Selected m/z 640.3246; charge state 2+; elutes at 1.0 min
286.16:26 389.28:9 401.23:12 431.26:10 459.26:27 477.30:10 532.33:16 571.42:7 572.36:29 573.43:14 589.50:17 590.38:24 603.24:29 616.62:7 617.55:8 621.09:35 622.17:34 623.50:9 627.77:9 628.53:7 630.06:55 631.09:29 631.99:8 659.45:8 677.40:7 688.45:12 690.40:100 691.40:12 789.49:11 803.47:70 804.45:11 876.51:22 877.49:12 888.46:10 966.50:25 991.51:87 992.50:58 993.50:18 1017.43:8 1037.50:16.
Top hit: ELAYLSADELR (prob. 0.99)
Modifications: none | Formula: C56H90N14O20 | Calculated monoisotopic mass: 1278.6456 Da | Precursor error: -8.5 ppm | Explained intensity: 46% | Cleavages seen: 6 of 10 | Neutral mass: 1278.635 Da | Order not shown by the fragments: E1-L2, D8-R11
Fragment assignments: y6 = 690.40 | y7 = 803.47 | b5-H2O = 572.36 | y5 = 603.24 | b4-H2O = 459.26 | a3 = 286.16 | y8 = 966.50 | b5 = 590.38 | y4 = 532.33 | y9 = 1037.50 | b5-H2O M+1 = 573.43 | y6 M+1 = 691.40 | y7 M+1 = 804.45 | b4 = 477.30 | b6-H2O = 659.45 | b6 = 677.40

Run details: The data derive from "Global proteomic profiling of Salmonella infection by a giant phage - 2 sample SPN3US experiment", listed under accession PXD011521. The digest was prepared with trypsin. Instrument used: LTQ Orbitrap Velos. Fragment tolerance: 0.5 m/z.